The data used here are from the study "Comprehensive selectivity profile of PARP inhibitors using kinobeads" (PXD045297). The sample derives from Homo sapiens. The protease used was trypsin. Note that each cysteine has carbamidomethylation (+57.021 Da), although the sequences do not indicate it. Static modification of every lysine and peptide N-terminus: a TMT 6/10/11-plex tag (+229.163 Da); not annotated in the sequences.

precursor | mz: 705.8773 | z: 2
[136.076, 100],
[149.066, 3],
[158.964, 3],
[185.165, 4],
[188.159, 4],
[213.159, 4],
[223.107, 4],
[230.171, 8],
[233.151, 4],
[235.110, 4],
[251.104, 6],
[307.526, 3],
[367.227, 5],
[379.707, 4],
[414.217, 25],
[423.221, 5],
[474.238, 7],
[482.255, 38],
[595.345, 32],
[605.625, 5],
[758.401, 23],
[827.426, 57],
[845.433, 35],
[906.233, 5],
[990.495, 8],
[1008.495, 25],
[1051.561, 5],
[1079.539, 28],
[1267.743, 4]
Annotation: Imm-Y (136.08), VI-28 internal (185.17), VI internal (213.16), YS-28 internal (223.11), intact tag (230.17), y2 (233.15), YS internal (251.10), b1 (367.23), b5-18(2+) (414.22), b5(2+) (423.22), b2 (482.26), b3 (595.35), b4 (758.40), b5-18 (827.43), b5 (845.43), b6-18 (990.50), b6 (1008.50), b7 (1079.54)
ID: HDIYSYAVIT
Estimated confidence: 0.99
Formula: C63[13C]4H100N13[15N]O19
Calculated monoisotopic mass: 1409.7394 Da
Precursor mass error: +0.5 ppm
Matched intensity: 90%
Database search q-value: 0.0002
Taxon: Homo sapiens
Neutral mass: 1409.740 Da
Residues the ladder does not order: I9-T10